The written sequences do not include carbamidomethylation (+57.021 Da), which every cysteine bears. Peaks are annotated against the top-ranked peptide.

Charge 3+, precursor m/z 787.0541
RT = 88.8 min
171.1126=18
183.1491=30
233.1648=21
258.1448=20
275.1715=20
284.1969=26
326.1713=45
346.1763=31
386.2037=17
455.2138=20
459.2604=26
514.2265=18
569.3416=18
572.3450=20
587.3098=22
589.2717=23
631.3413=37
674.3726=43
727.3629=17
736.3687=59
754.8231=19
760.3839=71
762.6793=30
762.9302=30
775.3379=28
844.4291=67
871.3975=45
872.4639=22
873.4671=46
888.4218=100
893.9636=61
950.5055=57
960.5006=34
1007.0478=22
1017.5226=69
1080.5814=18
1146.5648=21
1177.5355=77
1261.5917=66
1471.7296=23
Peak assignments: y2 275.1715; y5 631.3413; y6 760.3839; y7 873.4671; y8 960.5006; y9 1017.5226; y10 1146.5648; y11 1261.5917; y13 1471.7296; y13 2+ 736.3687; b5 514.2265; b7 775.3379; b8 888.4218; y2-NH3 258.1448; y3-H2O 386.2037; y13-H2O 2+ 727.3629; b8-NH3 871.3975; int(PID) 326.1713; int(PIDE) 455.2138
Proposed peptides: {"AADQQFNLPIDEGSLENLEQK": "99%"}
Chemical formula: C101H159N27O38; Calculated mass: 2358.1339 Da; Share of listed intensity explained: 53%; Bonds covered: 11 of 20; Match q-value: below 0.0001; Stretches of unproven order: A1-Q5, F6-N7, P9-I10, N17-E19, Q20-K21
Apparently also in the isolation window: TPFLLVGTQIDLRDDPSTIEK, charge 3, m/z 786.76; its peaks: b3 346.1763; b4 459.2604; b5 572.3450; y6 674.3726

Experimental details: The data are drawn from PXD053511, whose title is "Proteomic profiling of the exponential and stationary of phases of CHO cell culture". Species of origin: Cricetulus griseus. A non-antibody-producing CHO-K1GS cell line was grown in shake flasks to compare the proteome of exponential and stationary growth phases. Cells were harvested at 96 h (exponential, n = 4 flasks) and at 168 h (stationary, n = 4 flasks) after seeding. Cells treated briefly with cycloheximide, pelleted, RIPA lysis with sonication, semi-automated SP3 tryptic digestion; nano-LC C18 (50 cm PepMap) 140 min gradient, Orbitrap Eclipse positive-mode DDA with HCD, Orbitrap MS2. Experimental condition: strain: CHO-K1GS (non-antibody producing); material: cell pellet; medium: CD FortiCHO with 4 mM L-glutamine; treatment: cycloheximide before harvest; dose: 100 µg/ml for 5 min; time: 96 h (exponential phase). Proteins were subjected to digestion with trypsin. Precursors were fragmented using HCD; instrument: Orbitrap Eclipse.